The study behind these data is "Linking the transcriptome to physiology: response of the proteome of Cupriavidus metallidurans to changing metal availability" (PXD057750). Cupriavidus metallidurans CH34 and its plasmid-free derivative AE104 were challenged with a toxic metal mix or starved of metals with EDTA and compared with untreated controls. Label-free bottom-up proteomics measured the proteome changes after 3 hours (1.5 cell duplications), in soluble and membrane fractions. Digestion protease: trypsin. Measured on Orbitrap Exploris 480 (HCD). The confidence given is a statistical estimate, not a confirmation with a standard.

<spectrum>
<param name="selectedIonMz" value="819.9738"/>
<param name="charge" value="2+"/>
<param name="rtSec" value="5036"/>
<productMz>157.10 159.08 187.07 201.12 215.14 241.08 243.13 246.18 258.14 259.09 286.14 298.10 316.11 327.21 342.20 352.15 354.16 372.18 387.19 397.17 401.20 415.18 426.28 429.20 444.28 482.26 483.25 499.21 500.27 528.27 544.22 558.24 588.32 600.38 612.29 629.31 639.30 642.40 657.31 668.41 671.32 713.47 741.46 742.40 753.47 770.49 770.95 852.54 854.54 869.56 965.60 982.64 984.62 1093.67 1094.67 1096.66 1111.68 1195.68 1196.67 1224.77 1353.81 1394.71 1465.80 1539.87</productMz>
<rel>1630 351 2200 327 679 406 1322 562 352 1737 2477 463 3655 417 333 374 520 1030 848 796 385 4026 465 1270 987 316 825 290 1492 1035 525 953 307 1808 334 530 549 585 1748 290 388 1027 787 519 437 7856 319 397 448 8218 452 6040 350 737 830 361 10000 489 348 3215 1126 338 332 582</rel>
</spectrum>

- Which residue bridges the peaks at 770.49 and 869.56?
  Measured gap 99.07 versus residue mass 99.07: a match to valine (V).

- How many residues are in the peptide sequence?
  Peptide length = 15 residues.

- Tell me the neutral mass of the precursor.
  That works out to 1637.933 Da: (m/z − 1.00728) × 2.

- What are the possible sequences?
  VGEEIEIVGIRPTVK (99%)

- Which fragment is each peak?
  157.10 [b2], 159.08 [internal GE-CO], 187.07 [internal GE], 201.12 [internal TV], 215.14 [internal EI-CO], 241.08 [internal EE-H2O], 243.13 [internal EI], 246.18 [y2], 258.14 [a3], 259.09 [internal EE], 286.14 [b3], 298.10 [internal GEE-H2O], 316.11 [internal GEE], 327.21 [internal GIR], 342.20 [internal EIV], 372.18 [internal EEI], 387.19 [a4], 397.17 [b4-H2O], 415.18 [b4], 426.28 [y8-H2O++], 429.20 [internal GEEI], 444.28 [y4], 500.27 [a5], 528.27 [b5], 600.38 [y5], 629.31 [a6], 639.30 [b6-H2O], 657.31 [b6], 668.41 [y12-H2O++], 713.47 [y6], 753.47 [y7-NH3], 770.49 [y7], 852.54 [y8-NH3], 869.56 [y8], 982.64 [y9], 1093.67 [y10-H2O], 1094.67 [y10-H2O iso1], 1111.68 [y10], 1224.77 [y11], 1353.81 [y12], 1539.87 [y14]

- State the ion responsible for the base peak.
  Peak at m/z 1111.68, assigned y10: the last 10 residues (EIVGIRPTVK), charge 1+.

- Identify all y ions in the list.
  y2, y4, y5, y6, y7, y8, y9, y10, y11, y12 and y14.